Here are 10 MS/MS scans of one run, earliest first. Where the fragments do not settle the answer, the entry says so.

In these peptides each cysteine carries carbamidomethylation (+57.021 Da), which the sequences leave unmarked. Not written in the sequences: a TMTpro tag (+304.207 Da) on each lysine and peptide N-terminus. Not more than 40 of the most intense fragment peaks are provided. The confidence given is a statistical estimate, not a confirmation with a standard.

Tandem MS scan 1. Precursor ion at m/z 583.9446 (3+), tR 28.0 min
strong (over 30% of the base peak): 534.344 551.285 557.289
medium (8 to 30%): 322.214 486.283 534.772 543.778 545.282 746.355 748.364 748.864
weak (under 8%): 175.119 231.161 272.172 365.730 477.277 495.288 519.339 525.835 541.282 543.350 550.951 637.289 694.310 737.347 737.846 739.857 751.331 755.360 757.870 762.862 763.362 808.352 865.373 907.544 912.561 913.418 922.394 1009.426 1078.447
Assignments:
- y1, 175.12
- b1^2+, 231.16
- b3-98^2+, 322.21
- b4-98^2+, 365.73
- precursor-98^3+, 551.29
- y7, 637.29
- y8, 694.31
- y9, 751.33
- y10, 808.35
- y11, 865.37
- y12, 922.39
- y13, 1009.43
- y14-98, 1078.45
ID: RLS[Phospho]SGGGGGGGSSSSR - 98%

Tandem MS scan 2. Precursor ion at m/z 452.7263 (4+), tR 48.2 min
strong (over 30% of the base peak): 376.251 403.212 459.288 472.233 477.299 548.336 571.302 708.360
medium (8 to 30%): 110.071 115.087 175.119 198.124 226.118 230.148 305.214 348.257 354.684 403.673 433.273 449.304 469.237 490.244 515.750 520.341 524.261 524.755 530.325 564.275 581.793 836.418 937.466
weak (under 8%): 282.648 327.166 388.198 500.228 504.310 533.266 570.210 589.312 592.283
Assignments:
- imm(H), 110.07
- y1, 175.12
- int PQ-28, 198.12
- int PQ, 226.12
- tag ion, 305.21
- int PQT, 327.17
- a1, 348.26
- y6-98^2+, 354.68
- b1, 376.25
- y3, 403.21
- y6^2+, 403.67
- a2, 449.30
- b2-18, 459.29
- y8-98^2+, 469.24
- y4-98, 472.23
- b2, 477.30
- a3, 520.34
- b3-18, 530.33
- y9-98^2+, 533.27
- b3, 548.34
- y4, 570.21
- y5-98, 571.30
- y10-98^2+, 581.79
- int PQTQH, 592.28
- y6-98, 708.36
- y7-98, 836.42
- y8-98, 937.47
ID: ATAPQTQHVS[Phospho]PMR - 99%

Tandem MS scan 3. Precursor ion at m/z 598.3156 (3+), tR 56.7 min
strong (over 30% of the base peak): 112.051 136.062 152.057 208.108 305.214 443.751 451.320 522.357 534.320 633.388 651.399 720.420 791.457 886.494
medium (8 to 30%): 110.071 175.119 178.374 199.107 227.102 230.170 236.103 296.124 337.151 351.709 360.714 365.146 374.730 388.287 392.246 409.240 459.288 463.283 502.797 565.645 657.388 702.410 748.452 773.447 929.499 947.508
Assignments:
- int PE-28, 199.11
- int PE, 227.10
- tag ion, 305.21
- y4^2+, 374.73
- b1, 392.25
- y5-98^2+, 409.24
- y1, 451.32
- b2, 463.28
- y2, 522.36
- b3, 534.32
- b4, 633.39
- y3, 651.40
- b5-18, 702.41
- b5, 720.42
- y4, 748.45
- b6-18, 773.45
- b6, 791.46
- b8-98, 947.51
ID: SAAVSASS[Phospho]PEAK - 95%

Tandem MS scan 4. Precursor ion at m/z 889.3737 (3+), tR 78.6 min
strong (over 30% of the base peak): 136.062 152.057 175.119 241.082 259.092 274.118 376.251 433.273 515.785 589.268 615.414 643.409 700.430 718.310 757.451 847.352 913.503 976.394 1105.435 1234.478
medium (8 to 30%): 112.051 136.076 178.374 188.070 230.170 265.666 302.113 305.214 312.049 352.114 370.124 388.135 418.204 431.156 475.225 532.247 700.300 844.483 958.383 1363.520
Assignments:
- imm(Y), 136.08
- y1, 175.12
- int EE-18, 241.08
- int EE, 259.09
- tag ion, 305.21
- int EEE-18, 370.12
- b1, 376.25
- int EEE, 388.14
- y4, 418.20
- b2, 433.27
- y5, 475.23
- y6, 532.25
- y7, 589.27
- a4, 615.41
- b4, 643.41
- y8-18, 700.30
- b5, 700.43
- y8, 718.31
- b6, 757.45
- b7, 844.48
- y9, 847.35
- b8-98, 913.50
- y10-18, 958.38
- y10, 976.39
- y11, 1105.44
- y12, 1234.48
- y13, 1363.52
ID: AGPLGGSS[Phospho]YEEEEEEEGGGGGER - 90%; alternatively AGPLGGS[Phospho]SYEEEEEEEGGGGGER - 5%
Too few site-determining ions to place the modification firmly.

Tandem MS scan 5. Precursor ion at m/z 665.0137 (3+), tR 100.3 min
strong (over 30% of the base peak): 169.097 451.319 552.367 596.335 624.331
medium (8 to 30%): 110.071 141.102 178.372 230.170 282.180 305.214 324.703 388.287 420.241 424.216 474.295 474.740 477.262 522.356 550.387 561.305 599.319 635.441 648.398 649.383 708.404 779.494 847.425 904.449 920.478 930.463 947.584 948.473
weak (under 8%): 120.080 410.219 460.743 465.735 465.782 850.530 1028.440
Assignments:
- imm(F), 120.08
- int PA-28, 141.10
- int PA, 169.10
- int PAL, 282.18
- tag ion, 305.21
- y3-18^2+, 324.70
- b1, 420.24
- y1, 451.32
- y6-17^2+, 465.78
- y6^2+, 474.30
- b2, 477.26
- y2, 552.37
- a3, 596.34
- b3, 624.33
- y3-18, 648.40
- y3-17, 649.38
- y4, 779.49
- b6-98, 847.43
- y5, 850.53
- y6, 947.58
- b7-98, 948.47
- b7-18, 1028.44
ID: DGFPS[Phospho]GTPALNTK - 98%

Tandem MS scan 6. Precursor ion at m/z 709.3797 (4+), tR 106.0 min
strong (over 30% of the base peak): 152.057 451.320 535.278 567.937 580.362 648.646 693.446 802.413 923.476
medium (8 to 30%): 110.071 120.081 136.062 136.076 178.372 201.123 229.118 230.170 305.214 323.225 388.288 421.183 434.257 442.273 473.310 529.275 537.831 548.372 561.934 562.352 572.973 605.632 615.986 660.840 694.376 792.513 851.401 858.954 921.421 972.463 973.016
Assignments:
- imm(H), 110.07
- int DL-28, 201.12
- int DL, 229.12
- tag ion, 305.21
- b1, 442.27
- y1, 451.32
- b3^2+, 473.31
- b4^2+, 537.83
- y2-18, 562.35
- b9^3+, 567.94
- y2, 580.36
- b10^3+, 605.63
- b11^3+, 648.65
- y3, 693.45
- b7-98^2+, 694.38
- y4, 792.51
- b9-98^2+, 802.41
- b9^2+, 851.40
- b10-98^2+, 858.95
- b11-98^2+, 923.48
- b11^2+, 972.46
- b12-98^2+, 973.02
ID: HAKEES[Phospho]DTDLEVVLEK - 95%

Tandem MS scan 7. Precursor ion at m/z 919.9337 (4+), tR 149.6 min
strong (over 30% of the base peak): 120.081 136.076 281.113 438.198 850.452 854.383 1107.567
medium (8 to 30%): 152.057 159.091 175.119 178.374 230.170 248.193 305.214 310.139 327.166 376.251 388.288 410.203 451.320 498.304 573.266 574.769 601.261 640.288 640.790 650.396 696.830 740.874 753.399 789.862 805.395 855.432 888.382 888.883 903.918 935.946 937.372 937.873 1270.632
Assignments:
- imm(Y), 136.08
- imm(W), 159.09
- y1, 175.12
- tag ion, 305.21
- int PPD, 310.14
- int PPDQ, 438.20
- b6^2+, 574.77
- int PPDQY, 601.26
- b7^2+, 640.29
- b7^2+ M+1, 640.79
- b8^2+, 696.83
- b10-98^2+, 740.87
- y6, 753.40
- b10^2+, 789.86
- b11-98^2+, 805.40
- y7, 850.45
- b11^2+, 854.38
- b12^2+, 903.92
- y15^2+, 935.95
- y9, 1107.57
- y10, 1270.63
ID: LRS[Phospho]YEDMIGEEVPPDQYYWAPLAQHER - 70%; alternatively LRSY[Phospho]EDMIGEEVPPDQYYWAPLAQHER - 20%
Too few site-determining ions to place the modification firmly.

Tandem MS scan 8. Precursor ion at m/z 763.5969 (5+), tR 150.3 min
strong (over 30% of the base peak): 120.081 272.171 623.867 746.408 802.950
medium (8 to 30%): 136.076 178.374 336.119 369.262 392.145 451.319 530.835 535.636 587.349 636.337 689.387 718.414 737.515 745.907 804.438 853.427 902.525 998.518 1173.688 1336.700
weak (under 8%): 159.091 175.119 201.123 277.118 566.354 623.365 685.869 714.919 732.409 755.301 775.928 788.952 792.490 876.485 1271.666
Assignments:
- imm(F), 120.08
- imm(Y), 136.08
- y1, 175.12
- y2, 272.17
- int FE, 277.12
- int GDY, 336.12
- b1^2+, 369.26
- int FED, 392.15
- b4^2+, 530.84
- b5^2+, 566.35
- y8-98^2+, 587.35
- b6^2+, 623.87
- y8^2+, 636.34
- y9^2+, 685.87
- b7^2+, 689.39
- y10-98^2+, 718.41
- b1, 737.52
- b8^2+, 746.41
- y11-98^2+, 775.93
- b9^2+, 802.95
- y12-98^2+, 804.44
- y12^2+, 853.43
- b10^2+, 876.49
- b12^2+, 998.52
- y8-98, 1173.69
- y8, 1271.67
ID: KPPEADMNIFEDIGDYVPSTTKT[Phospho]PR - 80%; alternatively KPPEADMNIFEDIGDYVPS[Phospho]TTKTPR - 10%; alternatively KPPEADMNIFEDIGDYVPSTT[Phospho]KTPR - 5%; alternatively KPPEADMNIFEDIGDYVPST[Phospho]TKTPR - 5%
Too few site-determining ions to place the modification firmly.

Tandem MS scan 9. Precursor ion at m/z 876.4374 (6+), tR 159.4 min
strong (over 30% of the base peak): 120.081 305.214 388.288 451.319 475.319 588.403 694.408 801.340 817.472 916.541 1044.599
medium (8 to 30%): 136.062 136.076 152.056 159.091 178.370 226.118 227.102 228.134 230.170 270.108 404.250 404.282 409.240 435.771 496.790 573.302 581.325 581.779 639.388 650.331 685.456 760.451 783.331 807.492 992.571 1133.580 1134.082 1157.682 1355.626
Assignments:
- imm(F), 120.08
- imm(Y), 136.08
- imm(W), 159.09
- tag ion, 305.21
- y1, 451.32
- b2, 581.33
- b3, 694.41
- b4, 807.49
- b6, 992.57
- y14-98^2+, 1133.58
- y14-98^2+ M+1, 1134.08
ID: FEIINAIYEPTEEECEWKPDEEDEVS[Phospho]EELKEK - 45%; alternatively FEIINAIY[Phospho]EPTEEECEWKPDEEDEVSEELKEK - 5%; alternatively FEIINAIYEPT[Phospho]EEECEWKPDEEDEVSEELKEK - 5%
Too few site-determining ions to place the modification firmly.

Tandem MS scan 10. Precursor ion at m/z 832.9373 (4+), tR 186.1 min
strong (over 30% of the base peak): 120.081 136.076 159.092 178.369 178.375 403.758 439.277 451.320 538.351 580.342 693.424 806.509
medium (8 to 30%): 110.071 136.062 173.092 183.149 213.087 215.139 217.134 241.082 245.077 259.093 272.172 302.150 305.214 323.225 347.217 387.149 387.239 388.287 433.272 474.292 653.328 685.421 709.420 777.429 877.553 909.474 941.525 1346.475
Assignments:
- imm(F), 120.08
- int PFG, 302.15
- tag ion, 305.21
- b1, 433.27
- y1, 451.32
- y2, 538.35
- b2, 580.34
- y3, 685.42
- b3, 693.42
- b4, 806.51
- b5, 877.55
ID: QFLLAAEAIDDIPFGITSNS[Phospho]GVFSK - 50%; alternatively QFLLAAEAIDDIPFGITS[Phospho]NSGVFSK - 25%; alternatively QFLLAAEAIDDIPFGIT[Phospho]SNSGVFSK - 15%
Too few site-determining ions to place the modification firmly.

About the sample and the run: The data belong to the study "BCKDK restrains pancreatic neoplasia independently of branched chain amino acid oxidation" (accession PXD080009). Material from Mus musculus was analysed. The sample: material: pancreas tissue; extract: phosphopeptide enrichment (Fe-NTA). Protein cleavage by trypsin. Instrument and fragmentation method: Orbitrap Fusion Lumos, HCD.